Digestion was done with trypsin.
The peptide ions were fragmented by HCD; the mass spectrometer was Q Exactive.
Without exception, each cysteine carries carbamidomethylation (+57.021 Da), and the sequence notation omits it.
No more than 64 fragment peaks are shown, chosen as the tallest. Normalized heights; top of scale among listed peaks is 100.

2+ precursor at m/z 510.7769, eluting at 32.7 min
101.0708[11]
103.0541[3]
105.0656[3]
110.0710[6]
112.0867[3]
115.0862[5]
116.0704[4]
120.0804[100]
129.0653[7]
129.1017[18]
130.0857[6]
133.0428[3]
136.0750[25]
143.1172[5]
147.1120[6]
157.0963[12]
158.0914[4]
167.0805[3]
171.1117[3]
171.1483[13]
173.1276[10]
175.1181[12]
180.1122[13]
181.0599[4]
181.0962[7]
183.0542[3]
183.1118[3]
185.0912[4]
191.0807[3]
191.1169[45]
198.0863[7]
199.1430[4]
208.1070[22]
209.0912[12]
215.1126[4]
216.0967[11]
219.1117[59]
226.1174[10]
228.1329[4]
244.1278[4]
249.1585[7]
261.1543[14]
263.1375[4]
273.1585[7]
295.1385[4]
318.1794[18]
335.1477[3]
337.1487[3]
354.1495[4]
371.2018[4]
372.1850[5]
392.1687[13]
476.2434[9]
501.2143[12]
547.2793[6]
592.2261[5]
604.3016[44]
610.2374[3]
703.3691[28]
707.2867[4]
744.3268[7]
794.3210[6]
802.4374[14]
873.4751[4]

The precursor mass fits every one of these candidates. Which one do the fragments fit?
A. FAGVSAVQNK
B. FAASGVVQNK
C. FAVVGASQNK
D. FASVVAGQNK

(C)
Matched b and y ion counts: 5 for A, 5 for B, 10 for C and 5 for D.

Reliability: very high, 99%
Peaks accounted for: 101.0708 [Q immonium], 120.0804 [F immonium], 129.0653 [internal-GA], 129.1017 [y1-H2O], 130.0857 [y1-NH3], 143.1172 [internal-AV-CO], 147.1120 [y1], 157.0963 [internal-VG], 171.1117 [internal-AV], 171.1483 [internal-VV-CO], 191.1169 [a2], 198.0863 [internal-SQ-H2O], 199.1430 [internal-VV], 216.0967 [internal-SQ], 219.1117 [b2], 228.1329 [internal-VGA], 244.1278 [y2-NH3], 261.1543 [y2], 318.1794 [b3], 371.2018 [y3-H2O], 372.1850 [y3-NH3], 476.2434 [y4], 547.2793 [y5], 604.3016 [y6], 703.3691 [y7], 802.4374 [y8], 873.4751 [y9]